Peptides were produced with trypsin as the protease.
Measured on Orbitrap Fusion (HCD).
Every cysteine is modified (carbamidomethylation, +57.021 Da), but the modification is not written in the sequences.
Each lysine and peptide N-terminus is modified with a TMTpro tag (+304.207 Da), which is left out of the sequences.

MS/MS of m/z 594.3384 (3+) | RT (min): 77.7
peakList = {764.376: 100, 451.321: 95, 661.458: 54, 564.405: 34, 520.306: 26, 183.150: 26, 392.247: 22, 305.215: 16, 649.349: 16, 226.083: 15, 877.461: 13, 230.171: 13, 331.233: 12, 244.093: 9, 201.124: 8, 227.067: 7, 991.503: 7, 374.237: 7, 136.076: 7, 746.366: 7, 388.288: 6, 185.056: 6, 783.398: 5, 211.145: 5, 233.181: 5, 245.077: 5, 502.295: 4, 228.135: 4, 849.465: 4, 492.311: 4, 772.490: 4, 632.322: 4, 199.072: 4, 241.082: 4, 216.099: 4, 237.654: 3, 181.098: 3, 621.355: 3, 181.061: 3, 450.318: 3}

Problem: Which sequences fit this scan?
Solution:
- SQEDLNEPIK - almost certain

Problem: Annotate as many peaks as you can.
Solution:
internal PI-CO	183.15
internal PI	211.15
internal NE-CO	216.10
internal NE-H2O	226.08
internal ED-H2O	227.07
internal LN	228.14
internal NE	244.09
internal ED	245.08
tag ion	305.22
y3^2	331.23
b1	392.25
y1	451.32
a2	492.31
b2-H2O	502.30
b2	520.31
y2	564.41
a3	621.36
b3-NH3	632.32
b3	649.35
y3	661.46
b4-H2O	746.37
b4	764.38
y4-H2O	772.49
a5	849.47
b5	877.46
b6	991.50